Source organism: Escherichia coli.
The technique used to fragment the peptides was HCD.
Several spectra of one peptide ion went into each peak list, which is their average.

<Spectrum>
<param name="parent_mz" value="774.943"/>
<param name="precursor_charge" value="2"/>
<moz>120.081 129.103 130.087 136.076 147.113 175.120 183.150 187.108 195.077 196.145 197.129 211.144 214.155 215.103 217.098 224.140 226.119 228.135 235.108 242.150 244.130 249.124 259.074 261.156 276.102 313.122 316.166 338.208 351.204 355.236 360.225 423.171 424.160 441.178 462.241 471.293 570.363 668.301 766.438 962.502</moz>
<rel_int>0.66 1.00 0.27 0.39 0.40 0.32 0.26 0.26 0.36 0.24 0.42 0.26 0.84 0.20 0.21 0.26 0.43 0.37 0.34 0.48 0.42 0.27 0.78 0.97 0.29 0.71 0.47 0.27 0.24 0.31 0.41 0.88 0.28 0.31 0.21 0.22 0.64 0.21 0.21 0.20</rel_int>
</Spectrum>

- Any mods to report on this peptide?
  No.

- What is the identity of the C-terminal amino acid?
  K (lysine).

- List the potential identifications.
  QLLADKYFPIVNK (prob. 99%)

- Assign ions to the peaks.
  120.081 (Imm-F) | 129.103 (y1-18) | 130.087 (y1-17) | 136.076 (Imm-Y) | 147.113 (y1) | 183.150 (internal PI-28) | 211.144 (internal PI) | 214.155 (a2) | 224.140 (b2-18) | 242.150 (b2) | 244.130 (y2-17) | 261.156 (y2) | 338.208 (b3-17) | 355.236 (b3) | 360.225 (y3) | 570.363 (y5) | 766.438 (p-17^2) | 962.502 (b8-17)